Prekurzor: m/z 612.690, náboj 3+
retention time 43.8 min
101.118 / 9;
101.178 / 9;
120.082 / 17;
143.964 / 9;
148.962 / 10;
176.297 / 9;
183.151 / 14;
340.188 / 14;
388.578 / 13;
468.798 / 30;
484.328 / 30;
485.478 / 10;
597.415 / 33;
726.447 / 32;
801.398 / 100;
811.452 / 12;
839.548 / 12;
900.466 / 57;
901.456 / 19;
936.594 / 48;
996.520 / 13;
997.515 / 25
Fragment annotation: [(484.328, "y4"), (597.415, "y5"), (726.447, "y6"), (839.548, "y7"), (936.594, "y8"), (468.798, "y8 2+"), (801.398, "b7"), (900.466, "b8"), (997.515, "b9"), (340.188, "internal PLE")]
Match: REVLGMDVPLELIVPR
Assignment confidence: 0.90
Modified residues: none
Chemical formula: C82H142N22O23S
Explained intensity: 72%
Bonds covered: 6 of 15
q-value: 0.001
From protein: DRTGG domain-containing protein (SAMN02745219_01242, A0A1M6EMC6)
Position in protein: 56-71
Specificity: one end was not made by the enzyme

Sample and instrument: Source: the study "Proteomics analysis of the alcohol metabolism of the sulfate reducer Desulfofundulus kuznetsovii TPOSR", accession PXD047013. The sample derives from Desulfofundulus sp. TPOSR. Peptides were generated by digestion with trypsin. Fragmentation: HCD; instrument: Orbitrap Exploris 480.